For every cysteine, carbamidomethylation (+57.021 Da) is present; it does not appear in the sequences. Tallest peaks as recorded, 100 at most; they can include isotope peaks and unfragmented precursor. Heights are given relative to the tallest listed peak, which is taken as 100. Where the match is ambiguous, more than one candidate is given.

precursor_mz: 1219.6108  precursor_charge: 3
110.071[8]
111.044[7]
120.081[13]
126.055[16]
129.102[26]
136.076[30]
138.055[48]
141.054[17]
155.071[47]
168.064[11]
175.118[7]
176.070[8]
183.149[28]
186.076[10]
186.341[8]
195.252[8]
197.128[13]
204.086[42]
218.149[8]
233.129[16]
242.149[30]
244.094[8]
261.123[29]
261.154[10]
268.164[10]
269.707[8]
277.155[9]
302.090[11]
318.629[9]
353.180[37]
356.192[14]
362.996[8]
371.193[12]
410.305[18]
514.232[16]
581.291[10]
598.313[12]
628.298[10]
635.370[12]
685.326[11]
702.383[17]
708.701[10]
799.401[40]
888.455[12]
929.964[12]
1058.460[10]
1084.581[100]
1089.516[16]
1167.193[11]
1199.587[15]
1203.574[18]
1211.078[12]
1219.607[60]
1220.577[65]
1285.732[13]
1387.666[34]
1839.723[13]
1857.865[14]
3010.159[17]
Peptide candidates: {"ELQLNPSDKEQYLQIPYPIGMDPVWQLAENK": "fairly confident"}
Modifications: none; Chemical formula: C166H254N40O51S; Monoisotopic mass: 3655.8232 Da; Precursor mass error: -3.5 ppm; Backbone bonds with an ion: 9 of 30; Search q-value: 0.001; Observed mass: 3655.811 Da; Order taken from the database: E1-Q3, L4-N5, P6-Y17, P18-I19, G20-M21, P23-V24, Q26-E29, N30-K31
Fragment annotation:
- 1084.581: y_9+
- 1219.607: precursor+++
- 799.401: y_14++
- 353.180: b_3-H2O+
- 1387.666: y_12+
- 136.076: Y immonium
- 129.102: y_1-H2O+
- 702.383: y_6+
- 514.232: int. PIGMD
- 1199.587: y_10+
- 356.192: int. QLN
- 888.455: y_7+
- 371.193: b_3+
- 598.313: b_5+
- 685.326: y_12-H2O++
- 581.291: b_5-NH3+
- 268.164: int. PIG
- 261.154: y_2+

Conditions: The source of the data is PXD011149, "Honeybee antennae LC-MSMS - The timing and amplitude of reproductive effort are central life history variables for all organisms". Organism: Apis mellifera. Peptides were generated by digestion with trypsin. The mass spectrometer used for acquisition was Q Exactive.